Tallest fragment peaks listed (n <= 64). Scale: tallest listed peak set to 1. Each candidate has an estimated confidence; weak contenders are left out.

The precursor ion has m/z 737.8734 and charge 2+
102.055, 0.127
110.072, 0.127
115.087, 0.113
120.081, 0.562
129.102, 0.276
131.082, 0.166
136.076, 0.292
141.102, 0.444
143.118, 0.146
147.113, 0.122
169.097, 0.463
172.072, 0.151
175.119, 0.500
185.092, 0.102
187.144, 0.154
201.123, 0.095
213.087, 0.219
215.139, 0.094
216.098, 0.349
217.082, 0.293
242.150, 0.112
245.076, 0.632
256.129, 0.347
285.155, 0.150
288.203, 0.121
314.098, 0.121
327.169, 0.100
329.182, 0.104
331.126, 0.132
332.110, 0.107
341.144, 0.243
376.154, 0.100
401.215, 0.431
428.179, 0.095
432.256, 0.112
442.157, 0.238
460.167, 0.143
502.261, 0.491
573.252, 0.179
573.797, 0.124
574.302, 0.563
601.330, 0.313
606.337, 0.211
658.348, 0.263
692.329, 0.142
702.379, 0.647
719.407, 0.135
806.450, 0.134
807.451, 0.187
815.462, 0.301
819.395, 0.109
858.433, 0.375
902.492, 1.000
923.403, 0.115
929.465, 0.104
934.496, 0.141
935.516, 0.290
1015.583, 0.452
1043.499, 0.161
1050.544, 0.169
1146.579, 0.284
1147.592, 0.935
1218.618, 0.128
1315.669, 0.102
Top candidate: N(+0.98)ESQLSLTVTPER, 0.99
Mods: deamidation on N1
Error: +0.8 ppm
Cleavages seen: 10 of 12
Measured neutral mass: 1473.732 Da
Assignments:
102.055,imm. E
175.119,y1
217.082,a2
245.076,b2
314.098,b3-H2O
329.182,internal SQL
332.110,b3
401.215,y3
442.157,b4-H2O
460.167,b4
502.261,y4
573.252,b5
601.330,y5
702.379,y6
815.462,y7
902.492,y8
1015.583,y9

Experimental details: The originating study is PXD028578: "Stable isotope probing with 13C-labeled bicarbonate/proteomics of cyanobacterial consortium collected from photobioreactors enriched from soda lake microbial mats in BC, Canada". Sample conditions: organism: cyanobacterial consortium (Candidatus Phormidium alkaliphilum with heterotrophic bacteria); material: cell pellet; treatment: 13C-bicarbonate (2% 13C); setting: stirred photobioreactor, 16:8 h light:dark. Digestion was done with trypsin. Instrument: Q Exactive (fragmentation by HCD).